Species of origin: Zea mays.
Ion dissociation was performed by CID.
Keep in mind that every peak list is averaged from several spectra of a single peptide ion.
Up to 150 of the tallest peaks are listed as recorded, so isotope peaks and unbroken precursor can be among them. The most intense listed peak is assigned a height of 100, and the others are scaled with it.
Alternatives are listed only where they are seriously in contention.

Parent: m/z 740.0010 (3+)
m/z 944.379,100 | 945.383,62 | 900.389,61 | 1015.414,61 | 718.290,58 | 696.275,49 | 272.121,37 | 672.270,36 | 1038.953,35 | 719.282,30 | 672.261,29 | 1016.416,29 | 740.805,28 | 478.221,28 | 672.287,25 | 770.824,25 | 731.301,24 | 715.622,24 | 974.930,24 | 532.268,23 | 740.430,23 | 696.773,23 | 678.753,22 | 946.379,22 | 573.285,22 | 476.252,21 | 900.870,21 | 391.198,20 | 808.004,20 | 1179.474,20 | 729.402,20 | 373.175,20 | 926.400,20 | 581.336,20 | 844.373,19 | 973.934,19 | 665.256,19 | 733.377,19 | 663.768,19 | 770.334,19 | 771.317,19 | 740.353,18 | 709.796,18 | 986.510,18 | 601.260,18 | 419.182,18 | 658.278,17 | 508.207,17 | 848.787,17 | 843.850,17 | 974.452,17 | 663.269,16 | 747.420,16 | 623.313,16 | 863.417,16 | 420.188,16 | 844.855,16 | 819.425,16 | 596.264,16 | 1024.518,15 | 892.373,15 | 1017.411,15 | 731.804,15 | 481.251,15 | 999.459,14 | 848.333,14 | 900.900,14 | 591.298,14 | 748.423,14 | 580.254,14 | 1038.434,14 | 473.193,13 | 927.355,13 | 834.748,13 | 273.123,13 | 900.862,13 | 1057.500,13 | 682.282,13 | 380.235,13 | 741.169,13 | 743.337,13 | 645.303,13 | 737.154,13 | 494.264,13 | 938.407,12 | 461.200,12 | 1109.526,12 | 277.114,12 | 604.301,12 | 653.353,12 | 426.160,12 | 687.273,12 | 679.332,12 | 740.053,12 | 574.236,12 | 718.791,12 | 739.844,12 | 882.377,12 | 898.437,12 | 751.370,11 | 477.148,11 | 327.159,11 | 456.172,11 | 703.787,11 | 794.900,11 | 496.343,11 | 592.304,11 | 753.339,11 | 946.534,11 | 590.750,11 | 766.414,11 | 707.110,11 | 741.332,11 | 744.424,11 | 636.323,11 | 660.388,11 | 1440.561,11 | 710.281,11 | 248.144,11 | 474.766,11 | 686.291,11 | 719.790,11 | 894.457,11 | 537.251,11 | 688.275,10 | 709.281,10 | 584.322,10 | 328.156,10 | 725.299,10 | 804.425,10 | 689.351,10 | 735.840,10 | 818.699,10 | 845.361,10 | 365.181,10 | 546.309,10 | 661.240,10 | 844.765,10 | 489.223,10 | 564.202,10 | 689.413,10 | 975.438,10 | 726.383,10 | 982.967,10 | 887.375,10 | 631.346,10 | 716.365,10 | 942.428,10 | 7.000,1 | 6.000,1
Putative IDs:
1. AAEFLFVDFYAPWC[Carbamidomethyl]GHC[Carbamidomethyl]K, probability 0.99
Theoretical neutral mass: 2216.9812 Da; Order not shown by the fragments: F9-Y10, P12-W13, C14-K18
Assigned peaks:
b3 272.121
b3 isotope 273.123
a4 391.198
b4 419.182
internal-DFY 426.160
y8++ 508.207
b5 532.268
y5 661.240
y10++ 663.269
y10++ isotope 663.768
b6 679.332
y12++ 770.334
y12++ isotope 770.824
y12++ 2nd isotope 771.317
y13++ 843.850
y14++ 900.389
y14++ isotope 900.900
y7-NH3 927.355
y7 944.379
y7 isotope 945.383
y7 2nd isotope 946.379
y15++ 973.934
y15++ isotope 974.452
y8 1015.414
y8 isotope 1016.416
y8 2nd isotope 1017.411
y16++ 1038.434
y11 1440.561